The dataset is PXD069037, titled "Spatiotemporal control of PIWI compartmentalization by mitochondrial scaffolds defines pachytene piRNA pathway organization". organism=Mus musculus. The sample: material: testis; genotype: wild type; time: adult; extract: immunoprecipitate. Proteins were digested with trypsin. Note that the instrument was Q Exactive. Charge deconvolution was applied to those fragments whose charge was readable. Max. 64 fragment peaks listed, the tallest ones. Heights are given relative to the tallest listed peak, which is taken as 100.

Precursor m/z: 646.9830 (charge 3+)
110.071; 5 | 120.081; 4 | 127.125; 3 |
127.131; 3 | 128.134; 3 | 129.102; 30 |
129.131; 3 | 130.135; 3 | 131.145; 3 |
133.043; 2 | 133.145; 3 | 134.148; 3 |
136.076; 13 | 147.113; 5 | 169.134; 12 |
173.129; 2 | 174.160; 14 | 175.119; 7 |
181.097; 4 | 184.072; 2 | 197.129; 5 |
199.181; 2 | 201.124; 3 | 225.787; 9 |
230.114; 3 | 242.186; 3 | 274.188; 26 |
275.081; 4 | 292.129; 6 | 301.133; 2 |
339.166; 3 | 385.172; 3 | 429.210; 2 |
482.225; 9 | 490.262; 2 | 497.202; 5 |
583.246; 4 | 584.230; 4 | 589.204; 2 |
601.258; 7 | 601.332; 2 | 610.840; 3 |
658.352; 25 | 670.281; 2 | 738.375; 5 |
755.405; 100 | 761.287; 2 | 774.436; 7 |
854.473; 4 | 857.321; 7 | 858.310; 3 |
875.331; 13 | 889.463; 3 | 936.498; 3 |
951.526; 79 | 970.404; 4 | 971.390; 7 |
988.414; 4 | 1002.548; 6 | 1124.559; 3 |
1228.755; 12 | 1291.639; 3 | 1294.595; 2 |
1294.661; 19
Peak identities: 175.119 = y1 +R | 274.188 = y2 +V | 490.262 = y4 +TD | 658.352 = y6 +PA | 755.405 = y7 +P | 854.473 = y8 +V | 951.526 = y9 +P | 429.210 = b4 | 601.258 = b6 +GD | 761.287 = b7 +C(cam) | 875.331 = b8 +N | 988.414 = b9 +I | 738.375 = y7-NH3 | 583.246 = b6-H2O | 584.230 = b6-NH3 | 857.321 = b8-H2O | 858.310 = b8-NH3 | 970.404 = b9-H2O | 971.390 = b9-NH3 | 169.134 = internal PV-CO | 197.129 = internal PV | 230.114 = internal TQ | 275.081 = internal C(cam)N | 385.172 = internal PATD | 482.225 = internal PPATD | 133.043 = Imm-C(cam)
Assignment: QATQGDC(cam)NIPVPPATDVR (confidence 0.99)
Modified residues: carbamidomethylation on C7; Elemental formula: C80H131N25O29S; Theoretical neutral mass: 1937.9265 Da; Precursor error: +0.3 ppm; Backbone bonds with an ion: 11 of 17; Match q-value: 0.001; From protein: Diazepam-binding inhibitor-like 5 (Dbil5, O09035); Protein positions: 34-51; Protein's organism: Mus musculus; Measured neutral mass: 1937.927 Da; Order taken from the database: Q1-Q4, G5-D6, P13-A14, T15-D16